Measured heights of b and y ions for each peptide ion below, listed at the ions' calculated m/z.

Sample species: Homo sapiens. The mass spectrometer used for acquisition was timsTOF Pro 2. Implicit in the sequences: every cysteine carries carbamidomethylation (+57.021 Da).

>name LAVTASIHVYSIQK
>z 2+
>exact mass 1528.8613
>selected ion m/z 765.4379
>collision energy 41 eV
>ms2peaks
1383.763=5962 "b13"
1345.747=3579 "y12"
1246.679=5962 "y11"
1145.631=5044 "y10"
1142.620=917 "b11"
1074.594=2385 "y9"
1055.588=5044 "b10"
987.562=4771 "y8"
892.525=8257 "b9"
874.478=10000 "y7"
793.457=6973 "b8"
737.419=6240 "y6"
638.351=4863 "y5"
543.314=8442 "b6"
456.282=7891 "b5"
388.255=6240 "y3"
385.245=5229 "b4"
END

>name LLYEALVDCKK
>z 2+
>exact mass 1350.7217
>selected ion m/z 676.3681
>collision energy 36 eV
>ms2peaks
1238.645=2842 "y10"
1125.561=6753 "y9"
962.498=10000 "y8"
833.455=5483 "y7"
762.418=3503 "y6"
703.403=2996 "b6"
649.334=3757 "y5"
590.318=3147 "b5"
550.265=4517 "y4"
519.281=4214 "b4"
435.238=4365 "y3"
390.239=7207 "b3"
END

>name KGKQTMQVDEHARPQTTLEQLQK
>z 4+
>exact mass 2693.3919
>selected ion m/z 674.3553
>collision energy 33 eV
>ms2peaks
1210.621=6133 "b21++"
1185.647=1792 "y10"
1154.079=3584 "b20++"
1145.562=3916 "b10"
1090.050=3350 "b19++"
1025.529=4341 "b18++"
1016.519=4387 "b9"
968.987=8066 "b17++"
946.995=3491 "y16++"
918.463=2925 "b16++"
901.492=2878 "b8"
897.461=3633 "y15++"
859.488=3113 "y7"
839.947=4246 "y14++"
802.424=849 "b7"
775.426=4009 "y13++"
706.896=5142 "y12++"
674.365=10000 "b6"
645.357=5376 "y5"
641.814=3301 "b11++"
543.325=1746 "b5"
442.277=6226 "b4"
388.255=4905 "y3"
END

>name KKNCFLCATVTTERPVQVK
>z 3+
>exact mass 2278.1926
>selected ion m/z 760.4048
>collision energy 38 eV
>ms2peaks
1123.539=2563 "b9"
1057.600=6411 "y9"
1017.517=10000 "b17++"
1012.009=4231 "y17++"
956.552=3013 "y8"
954.987=3589 "y16++"
951.454=2756 "b7"
874.972=7563 "y15++"
855.427=4744 "b14++"
791.423=5962 "b6"
678.339=3269 "b5"
662.331=3142 "b11++"
570.361=6729 "y5"
562.273=5127 "b9++"
529.304=7373 "y9++"
476.231=7437 "b7++"
371.240=6924 "b3"
END

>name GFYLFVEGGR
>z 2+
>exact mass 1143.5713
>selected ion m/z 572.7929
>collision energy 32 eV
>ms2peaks
1087.557=2581 "y9"
940.489=1929 "y8"
777.425=5073 "y7"
727.381=2433 "b6"
664.341=10000 "y6"
517.273=3562 "y5"
481.245=2047 "b4"
418.204=2167 "y4"
368.160=2759 "b3"
289.162=2612 "y3"
END

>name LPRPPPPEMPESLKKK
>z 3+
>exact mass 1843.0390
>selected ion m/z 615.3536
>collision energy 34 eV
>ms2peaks
1186.650=3010 "y10"
1089.597=4285 "y9"
1015.539=3674 "b9"
960.555=4336 "y8"
884.499=3469 "b8"
865.985=3164 "y15++"
849.474=3521 "b15++"
829.514=7549 "y7"
732.461=2603 "y6"
658.404=2347 "b6"
621.321=5308 "b11++"
603.419=10000 "y5"
516.387=4490 "y4"
508.273=6992 "b9++"
480.781=2551 "y8++"
464.298=4490 "b4"
442.753=4031 "b8++"
415.261=7397 "y7++"
403.303=3418 "y3"
378.232=3674 "b7++"
367.245=5410 "b3"
END

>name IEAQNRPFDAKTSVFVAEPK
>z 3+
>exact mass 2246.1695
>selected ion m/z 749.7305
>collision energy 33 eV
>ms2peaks
1003.029=5195 "y18++"
1002.513=5132 "b18++"
977.530=4146 "y9"
967.510=3750 "y17++"
937.992=3486 "b17++"
903.481=7041 "y16++"
876.483=4146 "y8"
852.939=4802 "b15++"
846.459=10000 "y15++"
789.451=1578 "y7"
779.405=5986 "b14++"
729.870=4670 "b13++"
712.374=3420 "b6"
686.354=7305 "b12++"
635.831=5923 "b11++"
556.273=5264 "b5"
444.245=6514 "y4"
442.230=4604 "b4"
314.171=6187 "b3"
244.166=6909 "y2"
243.134=2830 "b2"
END

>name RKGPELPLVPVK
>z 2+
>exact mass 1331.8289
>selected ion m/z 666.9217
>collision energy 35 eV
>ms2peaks
1186.731=1913 "b11"
991.619=10000 "y9"
990.609=4263 "b9"
891.541=3665 "b8"
778.457=3147 "b7"
765.523=3506 "y7"
681.404=9282 "b6"
652.439=2471 "y6"
568.320=4302 "b5"
442.302=2710 "y4"
343.234=8047 "y3"
246.181=3386 "y2"
END